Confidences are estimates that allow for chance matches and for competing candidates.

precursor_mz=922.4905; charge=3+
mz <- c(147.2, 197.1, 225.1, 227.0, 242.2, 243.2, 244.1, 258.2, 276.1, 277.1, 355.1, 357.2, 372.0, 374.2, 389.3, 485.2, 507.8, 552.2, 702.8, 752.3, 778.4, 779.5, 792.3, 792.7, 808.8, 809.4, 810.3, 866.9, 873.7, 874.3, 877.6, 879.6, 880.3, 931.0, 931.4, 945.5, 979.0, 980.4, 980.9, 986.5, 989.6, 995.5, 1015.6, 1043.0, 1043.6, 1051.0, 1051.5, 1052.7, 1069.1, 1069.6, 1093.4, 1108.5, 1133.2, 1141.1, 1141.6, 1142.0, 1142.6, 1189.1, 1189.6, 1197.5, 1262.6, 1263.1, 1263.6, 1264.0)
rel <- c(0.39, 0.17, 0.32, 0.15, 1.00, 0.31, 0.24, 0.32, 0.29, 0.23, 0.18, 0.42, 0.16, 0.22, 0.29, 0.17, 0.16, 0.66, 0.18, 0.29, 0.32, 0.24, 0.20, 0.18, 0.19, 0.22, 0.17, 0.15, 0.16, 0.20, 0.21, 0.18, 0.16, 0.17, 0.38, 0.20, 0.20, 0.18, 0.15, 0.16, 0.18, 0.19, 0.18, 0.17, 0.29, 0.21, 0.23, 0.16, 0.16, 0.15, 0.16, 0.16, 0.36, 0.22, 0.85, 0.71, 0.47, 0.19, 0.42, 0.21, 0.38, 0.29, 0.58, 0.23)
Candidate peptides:
1) LQDQPNIQRTEVNTNHVLIYIEK | 99%
Modifications: none
Backbone bonds with an ion: 12 of 22
From protein: Pregnancy zone protein (Pzp, Q61838)
Location: 1418-1440
Precursor neutral mass: 2764.450 Da
Order taken from the database: L1-Q2, P5-I7, Q8-N15
Assigned peaks:
147.2,y1
225.1,b2-NH3
242.2,b2
258.2,y2-H2O
276.1,y2
357.2,b3
389.3,y3
485.2,b4
507.8,y8++
552.2,y4
778.4,y6
809.4,b7
877.6,y7
979.0,y16++
1051.0,b18++
1141.6,y19++
1189.1,b20++
1262.6,y21++

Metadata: The sample comes from Mus musculus. The peptides result from digestion with trypsin. The fragment scans are low resolution (about ±0.5 m/z).